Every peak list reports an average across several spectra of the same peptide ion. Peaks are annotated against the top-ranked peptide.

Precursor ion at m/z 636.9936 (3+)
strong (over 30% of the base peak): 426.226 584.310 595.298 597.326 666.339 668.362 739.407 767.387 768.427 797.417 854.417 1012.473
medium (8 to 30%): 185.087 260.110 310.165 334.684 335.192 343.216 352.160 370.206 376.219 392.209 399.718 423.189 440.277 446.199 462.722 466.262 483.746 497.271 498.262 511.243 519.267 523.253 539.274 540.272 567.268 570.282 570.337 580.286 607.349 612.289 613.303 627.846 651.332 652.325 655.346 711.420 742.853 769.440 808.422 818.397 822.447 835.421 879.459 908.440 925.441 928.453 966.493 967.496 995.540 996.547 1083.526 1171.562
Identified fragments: 185.09 (internal PS) | 310.17 (y2) | 334.68 (b7++) | 370.21 (b8++) | 392.21 (y3-NH3) | 426.23 (internal PSAVA) | 483.75 (b11-H2O++) | 497.27 (internal PSAVAA) | 498.26 (b5) | 519.27 (b12-H2O++) | 580.29 (b6-NH3) | 595.30 (y5) | 597.33 (b6) | 612.29 (y13-H2O++) | 613.30 (b14-H2O++) | 651.33 (b7-NH3) | 652.33 (b7-NH3 iso1) | 666.34 (y6) | 668.36 (b7) | 739.41 (b8) | 767.39 (y7) | 808.42 (b9-H2O) | 854.42 (y8) | 879.46 (b10-H2O) | 908.44 (y9-NH3) | 925.44 (y9) | 966.49 (b11-H2O) | 967.50 (b11-NH3) | 1012.47 (y10) | 1083.53 (y11)
Best hit: KNPSAVAASASASTAGEVYK
Assignment confidence: high
Modified residues: none; Bonds covered: 12 of 19

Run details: The biological material was derived from Zea mays. Fragmentation mode: CID.